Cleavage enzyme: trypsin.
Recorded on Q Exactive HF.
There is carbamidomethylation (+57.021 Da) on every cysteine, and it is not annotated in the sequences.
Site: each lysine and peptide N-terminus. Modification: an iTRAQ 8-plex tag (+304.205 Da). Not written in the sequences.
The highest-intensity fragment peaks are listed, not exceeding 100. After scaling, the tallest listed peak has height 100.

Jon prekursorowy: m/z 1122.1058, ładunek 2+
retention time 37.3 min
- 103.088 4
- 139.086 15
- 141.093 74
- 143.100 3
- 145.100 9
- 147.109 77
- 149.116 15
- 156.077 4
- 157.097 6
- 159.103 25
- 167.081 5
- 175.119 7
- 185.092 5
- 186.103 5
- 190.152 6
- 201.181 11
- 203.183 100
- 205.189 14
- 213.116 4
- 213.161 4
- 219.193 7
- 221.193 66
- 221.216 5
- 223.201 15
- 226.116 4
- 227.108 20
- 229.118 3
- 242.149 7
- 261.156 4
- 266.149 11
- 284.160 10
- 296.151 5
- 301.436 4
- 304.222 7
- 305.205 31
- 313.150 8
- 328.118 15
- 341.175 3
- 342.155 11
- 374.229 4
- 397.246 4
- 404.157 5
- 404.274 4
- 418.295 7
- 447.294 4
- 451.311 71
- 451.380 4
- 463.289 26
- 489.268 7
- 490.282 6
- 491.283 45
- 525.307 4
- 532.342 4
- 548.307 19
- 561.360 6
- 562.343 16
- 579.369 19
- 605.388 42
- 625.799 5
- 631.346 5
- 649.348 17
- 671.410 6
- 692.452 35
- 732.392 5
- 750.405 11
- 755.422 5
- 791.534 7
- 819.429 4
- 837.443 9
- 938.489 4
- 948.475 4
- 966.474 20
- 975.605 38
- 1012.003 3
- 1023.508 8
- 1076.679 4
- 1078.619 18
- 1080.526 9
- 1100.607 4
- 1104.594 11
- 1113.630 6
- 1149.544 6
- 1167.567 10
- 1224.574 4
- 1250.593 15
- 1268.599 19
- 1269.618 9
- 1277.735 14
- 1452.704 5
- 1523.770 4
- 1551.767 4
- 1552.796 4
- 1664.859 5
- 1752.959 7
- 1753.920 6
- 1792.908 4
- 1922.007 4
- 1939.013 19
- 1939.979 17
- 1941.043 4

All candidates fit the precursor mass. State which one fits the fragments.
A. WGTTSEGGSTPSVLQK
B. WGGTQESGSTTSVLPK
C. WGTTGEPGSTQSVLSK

Choice A (WGTTSEGGSTPSVLQK).

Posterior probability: 99%
Assigned peaks:
y1 +K 451.311
y2 +Q 579.369
y3 +L 692.452
y4 +V 791.534
y6 +PS 975.605
y7 +T 1076.679
y10 +GGS 1277.735
y15 1752.959
b1 +W 491.283
b2 +G 548.307
b3 +T 649.348
b4 +T 750.405
b5 +S 837.443
b6 +E 966.474
b7 +G 1023.508
b8 +G 1080.526
b9 +S 1167.567
b10 +T 1268.599
b12 +PS 1452.704
b13 +V 1551.767
b14 +L 1664.859
b15 +Q 1792.908
y2-NH3 562.343
b3-H2O 631.346
b4-H2O 732.392
b5-H2O 819.429
b6-H2O 948.475
b9-H2O 1149.544
b10-H2O 1250.593
a1 463.289
a6 938.489
a13 1523.770
internal PSV-H2O 266.149
internal PSV 284.160
internal PSVL 397.246
internal PSVLQ 525.307